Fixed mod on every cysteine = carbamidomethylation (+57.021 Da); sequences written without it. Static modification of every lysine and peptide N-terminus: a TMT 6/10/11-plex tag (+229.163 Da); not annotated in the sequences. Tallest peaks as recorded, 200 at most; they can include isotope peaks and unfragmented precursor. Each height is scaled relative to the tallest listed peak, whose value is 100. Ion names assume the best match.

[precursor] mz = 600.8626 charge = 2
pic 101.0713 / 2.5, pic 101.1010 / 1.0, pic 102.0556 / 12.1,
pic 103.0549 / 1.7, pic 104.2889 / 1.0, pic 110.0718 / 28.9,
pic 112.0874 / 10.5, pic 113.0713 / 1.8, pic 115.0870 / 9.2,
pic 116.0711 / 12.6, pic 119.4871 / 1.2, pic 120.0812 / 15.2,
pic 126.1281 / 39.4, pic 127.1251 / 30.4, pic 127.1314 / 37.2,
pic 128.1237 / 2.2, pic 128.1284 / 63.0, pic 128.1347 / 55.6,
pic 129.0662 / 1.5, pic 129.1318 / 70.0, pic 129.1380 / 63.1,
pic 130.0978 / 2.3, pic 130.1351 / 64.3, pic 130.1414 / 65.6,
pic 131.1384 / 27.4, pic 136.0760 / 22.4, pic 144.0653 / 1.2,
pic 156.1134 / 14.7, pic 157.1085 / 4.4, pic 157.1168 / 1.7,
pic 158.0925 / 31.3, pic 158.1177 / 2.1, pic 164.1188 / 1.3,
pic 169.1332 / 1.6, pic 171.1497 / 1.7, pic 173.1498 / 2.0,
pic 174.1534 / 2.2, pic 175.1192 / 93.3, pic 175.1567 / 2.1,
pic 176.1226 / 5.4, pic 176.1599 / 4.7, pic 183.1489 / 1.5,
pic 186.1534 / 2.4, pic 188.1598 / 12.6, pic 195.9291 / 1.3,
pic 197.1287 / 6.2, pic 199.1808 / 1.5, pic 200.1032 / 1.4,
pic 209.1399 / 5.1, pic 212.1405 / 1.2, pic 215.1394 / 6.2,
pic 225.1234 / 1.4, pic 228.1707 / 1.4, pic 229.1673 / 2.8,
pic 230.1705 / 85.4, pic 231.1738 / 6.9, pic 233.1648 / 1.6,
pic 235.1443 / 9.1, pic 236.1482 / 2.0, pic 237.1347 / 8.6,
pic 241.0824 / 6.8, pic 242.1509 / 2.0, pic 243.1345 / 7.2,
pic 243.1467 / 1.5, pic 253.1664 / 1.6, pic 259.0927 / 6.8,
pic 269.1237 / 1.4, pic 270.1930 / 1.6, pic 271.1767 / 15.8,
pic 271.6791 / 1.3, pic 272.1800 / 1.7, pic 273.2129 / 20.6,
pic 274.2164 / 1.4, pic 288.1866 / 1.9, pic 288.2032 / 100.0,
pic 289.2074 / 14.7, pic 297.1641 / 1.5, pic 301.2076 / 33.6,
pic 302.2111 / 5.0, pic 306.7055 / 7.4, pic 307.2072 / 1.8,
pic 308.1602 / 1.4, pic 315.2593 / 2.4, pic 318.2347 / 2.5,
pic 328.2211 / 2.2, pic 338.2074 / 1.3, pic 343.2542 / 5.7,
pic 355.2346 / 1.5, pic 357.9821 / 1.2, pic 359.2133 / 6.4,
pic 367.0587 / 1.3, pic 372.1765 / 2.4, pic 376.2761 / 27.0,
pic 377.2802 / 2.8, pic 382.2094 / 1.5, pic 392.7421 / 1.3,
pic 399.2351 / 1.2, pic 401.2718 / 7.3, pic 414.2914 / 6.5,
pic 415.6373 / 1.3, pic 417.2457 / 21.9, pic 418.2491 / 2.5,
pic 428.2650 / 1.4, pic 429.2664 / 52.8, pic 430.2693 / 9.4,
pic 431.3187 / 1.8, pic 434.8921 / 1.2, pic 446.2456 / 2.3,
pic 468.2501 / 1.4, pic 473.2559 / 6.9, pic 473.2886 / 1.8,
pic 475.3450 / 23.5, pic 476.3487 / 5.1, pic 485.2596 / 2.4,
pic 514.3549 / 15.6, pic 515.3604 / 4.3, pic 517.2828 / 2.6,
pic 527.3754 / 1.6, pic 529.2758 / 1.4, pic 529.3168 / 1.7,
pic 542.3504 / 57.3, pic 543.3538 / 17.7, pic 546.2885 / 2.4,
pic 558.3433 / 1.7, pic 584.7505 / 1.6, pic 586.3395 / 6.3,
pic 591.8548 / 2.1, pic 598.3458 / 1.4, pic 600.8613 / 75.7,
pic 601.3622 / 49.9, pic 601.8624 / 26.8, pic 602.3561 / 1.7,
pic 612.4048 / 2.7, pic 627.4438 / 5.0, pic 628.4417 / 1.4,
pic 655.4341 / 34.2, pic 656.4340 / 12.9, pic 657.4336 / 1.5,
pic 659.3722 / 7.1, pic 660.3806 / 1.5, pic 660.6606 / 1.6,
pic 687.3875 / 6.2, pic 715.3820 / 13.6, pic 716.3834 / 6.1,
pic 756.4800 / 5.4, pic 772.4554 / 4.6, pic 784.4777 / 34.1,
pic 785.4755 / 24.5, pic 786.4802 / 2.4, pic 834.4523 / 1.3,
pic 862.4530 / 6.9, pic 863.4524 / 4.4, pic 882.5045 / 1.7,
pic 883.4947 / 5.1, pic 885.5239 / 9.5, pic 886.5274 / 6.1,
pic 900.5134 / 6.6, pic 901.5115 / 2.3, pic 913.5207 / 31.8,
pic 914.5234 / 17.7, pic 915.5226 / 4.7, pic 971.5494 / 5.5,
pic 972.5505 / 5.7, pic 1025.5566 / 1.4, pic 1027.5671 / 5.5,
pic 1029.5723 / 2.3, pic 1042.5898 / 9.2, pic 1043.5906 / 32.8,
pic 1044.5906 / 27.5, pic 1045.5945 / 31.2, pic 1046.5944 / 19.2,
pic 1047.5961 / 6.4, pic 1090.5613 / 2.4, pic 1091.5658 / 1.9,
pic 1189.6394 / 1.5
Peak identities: 175.12 y1 +R, 288.20 y2 +L, 417.25 y3 +E, 546.29 y4 +E, 659.37 y5 +L, 772.46 y6 +L, 900.51 y7 +Q, 301.21 b1 +A, 429.27 b2 +Q, 542.35 b3 +L, 655.43 b4 +L, 784.48 b5 +E, 913.52 b6 +E, 157.11 y1-H2O, 158.09 y1-NH3, 270.19 y2-H2O, 271.18 y2-NH3, 399.24 y3-H2O, 882.50 y7-H2O, 883.49 y7-NH3, 273.21 a1, 401.27 a2, 514.35 a3, 627.44 a4, 756.48 a5, 885.52 a6, 591.85 prec-H2O(2+), 600.86 prec(2+), 215.14 int. LE-CO, 225.12 int. LE-H2O, 241.08 int. EE-H2O, 242.15 int. QL, 243.13 int. LE, 259.09 int. EE, 355.23 int. QLL, 372.18 int. LEE, 485.26 int. LLEE, 101.07 Imm-Q, 102.06 Imm-E, 112.09 Imm-R-NH3, 230.17 intact tag, 126.13 tag reporter, 127.13 tag reporter, 127.13 tag reporter, 128.12 tag reporter, 128.13 tag reporter, 128.13 tag reporter, 129.13 tag reporter, 129.14 tag reporter, 130.14 tag reporter, 130.14 tag reporter, 131.14 tag reporter, 176.12 y1 iso1, 231.17 intact tag iso1, 272.18 y2-NH3 iso1, 274.22 a1 iso1, 289.21 y2 iso1, 302.21 b1 iso1, 418.25 y3 iso1, 430.27 b2 iso1, 515.36 a3 iso1, 543.35 b3 iso1, 601.36 prec(2+) iso1, 601.86 prec(2+) iso2, 628.44 a4 iso1, 656.43 b4 iso1, 657.43 b4 iso2, 660.38 y5 iso1, 785.48 b5 iso1, 786.48 b5 iso2, 886.53 a6 iso1, 901.51 y7 iso1, 914.52 b6 iso1, 915.52 b6 iso2
Peptide call: AQLLEELR
Confidence: 99%
Formula: C50[13C]4H94N13[15N]O16; Theoretical neutral mass: 1199.7077 Da; Mass error: +2.5 ppm; Share of listed intensity explained: 74%; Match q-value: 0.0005; Protein match: Probable thioesterase PNKD (Pnkd, Q69ZP3); Location: 369-376; Precursor neutral mass: 1199.711 Da; Order not shown by the fragments: none

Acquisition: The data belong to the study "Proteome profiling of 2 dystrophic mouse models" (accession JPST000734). The sample was obtained from Mus musculus. Protease: trypsin. For these measurements the instrument was Q Exactive and fragmentation was done by HCD.